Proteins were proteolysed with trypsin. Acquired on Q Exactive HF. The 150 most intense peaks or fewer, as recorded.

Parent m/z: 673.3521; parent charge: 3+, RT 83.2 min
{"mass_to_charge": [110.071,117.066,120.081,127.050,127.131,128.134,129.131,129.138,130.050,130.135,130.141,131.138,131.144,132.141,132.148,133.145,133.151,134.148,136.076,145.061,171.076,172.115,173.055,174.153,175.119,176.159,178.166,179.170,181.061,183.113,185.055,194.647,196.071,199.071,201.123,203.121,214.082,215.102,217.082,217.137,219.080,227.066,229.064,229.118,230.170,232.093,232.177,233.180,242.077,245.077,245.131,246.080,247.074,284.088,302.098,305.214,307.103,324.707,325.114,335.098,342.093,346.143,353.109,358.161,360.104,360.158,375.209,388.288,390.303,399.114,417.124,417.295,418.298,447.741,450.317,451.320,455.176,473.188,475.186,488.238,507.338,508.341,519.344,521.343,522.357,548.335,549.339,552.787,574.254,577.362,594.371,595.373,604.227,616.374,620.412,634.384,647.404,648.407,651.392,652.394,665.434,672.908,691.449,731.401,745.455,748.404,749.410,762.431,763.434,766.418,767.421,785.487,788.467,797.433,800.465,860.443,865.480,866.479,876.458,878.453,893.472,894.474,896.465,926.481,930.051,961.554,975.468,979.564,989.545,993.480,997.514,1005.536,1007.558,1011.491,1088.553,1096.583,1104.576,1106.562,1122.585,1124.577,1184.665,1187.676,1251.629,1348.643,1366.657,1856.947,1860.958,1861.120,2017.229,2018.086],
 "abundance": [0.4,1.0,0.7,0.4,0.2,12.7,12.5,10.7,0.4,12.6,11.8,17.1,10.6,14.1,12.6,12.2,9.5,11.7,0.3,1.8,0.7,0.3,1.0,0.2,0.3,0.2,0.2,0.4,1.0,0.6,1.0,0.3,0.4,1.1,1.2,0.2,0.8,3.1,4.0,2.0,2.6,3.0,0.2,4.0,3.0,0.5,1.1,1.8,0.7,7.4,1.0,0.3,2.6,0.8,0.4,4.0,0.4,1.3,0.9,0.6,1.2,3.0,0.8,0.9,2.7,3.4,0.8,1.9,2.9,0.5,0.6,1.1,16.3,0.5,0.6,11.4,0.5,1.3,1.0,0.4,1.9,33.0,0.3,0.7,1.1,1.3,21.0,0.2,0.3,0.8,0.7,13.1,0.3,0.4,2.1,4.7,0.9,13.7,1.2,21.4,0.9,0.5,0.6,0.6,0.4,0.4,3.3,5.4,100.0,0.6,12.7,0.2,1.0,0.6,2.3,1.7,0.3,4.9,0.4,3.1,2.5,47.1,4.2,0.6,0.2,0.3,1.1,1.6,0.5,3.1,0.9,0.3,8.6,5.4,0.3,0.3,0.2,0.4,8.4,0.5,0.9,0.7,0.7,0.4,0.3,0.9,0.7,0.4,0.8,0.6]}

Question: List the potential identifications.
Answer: [TMTpro]-IMVDMLDEDGSGK[TMTpro]
Estimated probability: 99%

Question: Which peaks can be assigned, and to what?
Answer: 117.066 int GS-CO, 127.050 int GS-H2O, 127.131 tag reporter, 128.134 tag reporter, 129.131 tag reporter, 129.138 tag reporter, 130.135 tag reporter, 130.141 tag reporter, 131.138 tag reporter, 131.144 tag reporter, 132.141 tag reporter, 132.148 tag reporter, 133.145 tag reporter, 133.151 tag reporter, 134.148 tag reporter, 145.061 int GS, 173.055 int DG, 201.123 int LD-CO, 215.102 int VD, 217.082 int DE-CO, 217.137 int ML-CO, 219.080 int DM-CO, 227.066 int DE-H2O, 229.118 int LD, 245.077 int DE, 245.131 int ML, 246.080 int DE isotope, 247.074 int DM, 284.088 int EDG-H2O, 302.098 int EDG, 305.214 cleaved tag, 342.093 int DED-H2O, 346.143 int MVD, 358.161 int LDE, 360.104 int DED, 360.158 int DML, 375.209 y5-H2O++, 390.303 a1, 417.124 int DEDG, 418.298 b1, 451.320 y1, 473.188 int LDED, 475.186 int DMLD, 508.341 y2, 521.343 a2, 549.339 b2, 577.362 y3-H2O, 595.373 y3, 620.412 a3, 634.384 y4-H2O, 648.407 b3, 652.394 y4, 749.410 y5-H2O, 763.434 b4, 767.421 y5, 866.479 a5, 876.458 b5-H2O, 878.453 y6-H2O, 894.474 b5, 896.465 y6, 979.564 a6, 989.545 b6-H2O, 993.480 y7-H2O, 1007.558 b6, 1011.491 y7, 1104.576 b7-H2O, 1106.562 y8-H2O, 1122.585 b7, 1124.577 y8, 1251.629 b8, 1348.643 b9-H2O, 1366.657 b9

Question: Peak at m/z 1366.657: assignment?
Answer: Ion b9 is the peak at m/z 1366.657: the first 9 residues (IMVDMLDED), charge 1+.